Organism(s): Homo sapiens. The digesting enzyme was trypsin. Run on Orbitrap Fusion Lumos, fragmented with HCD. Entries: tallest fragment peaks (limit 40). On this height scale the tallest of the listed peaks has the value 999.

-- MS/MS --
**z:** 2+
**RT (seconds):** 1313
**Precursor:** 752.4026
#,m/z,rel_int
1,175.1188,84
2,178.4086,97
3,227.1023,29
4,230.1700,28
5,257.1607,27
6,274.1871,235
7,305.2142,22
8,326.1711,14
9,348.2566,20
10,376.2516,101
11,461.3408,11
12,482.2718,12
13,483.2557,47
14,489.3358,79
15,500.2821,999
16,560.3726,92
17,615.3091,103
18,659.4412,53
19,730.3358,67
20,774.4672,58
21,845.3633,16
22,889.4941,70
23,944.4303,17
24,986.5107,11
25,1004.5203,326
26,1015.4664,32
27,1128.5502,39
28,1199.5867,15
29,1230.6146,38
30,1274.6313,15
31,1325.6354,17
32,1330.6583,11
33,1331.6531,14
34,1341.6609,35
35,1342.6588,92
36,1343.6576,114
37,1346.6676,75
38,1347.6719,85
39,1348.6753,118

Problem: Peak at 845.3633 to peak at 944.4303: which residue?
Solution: The gap comes to 99.0670. The residue that fits is valine (V), residue mass 99.0684.

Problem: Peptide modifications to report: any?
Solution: Yes. Modification entry: a TMTpro tag on the N-terminus.

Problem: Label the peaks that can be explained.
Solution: 175.1188 [y1], 274.1871 [y2], 500.2821 [y4], 615.3091 [y5], 730.3358 [y6], 845.3633 [y7], 944.4303 [y8], 1015.4664 [y9], 1128.5502 [y10], 376.2516 [b1], 489.3358 [b2], 560.3726 [b3], 659.4412 [b4], 774.4672 [b5], 889.4941 [b6], 1004.5203 [b7], 1230.6146 [b9], 257.1607 [y2-NH3], 482.2718 [y4-H2O], 483.2557 [y4-NH3], 986.5107 [b7-H2O], 348.2566 [a1], 461.3408 [a2], 227.1023 [int PE], 326.1711 [int PEV], 305.2142 [cleaved tag]

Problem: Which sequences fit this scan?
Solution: (+304.21)-ALAVDDDPEVR (99%)

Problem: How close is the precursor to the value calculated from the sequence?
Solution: Compared with the calculated m/z (752.4023), the error amounts to +0.3 ppm.

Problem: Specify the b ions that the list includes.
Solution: b1, b2, b3, b4, b5, b6, b7 and b9.

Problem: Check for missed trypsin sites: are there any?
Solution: No, none.

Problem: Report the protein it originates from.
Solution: Transportin-2 (TNPO2, O14787), residues 220 to 230.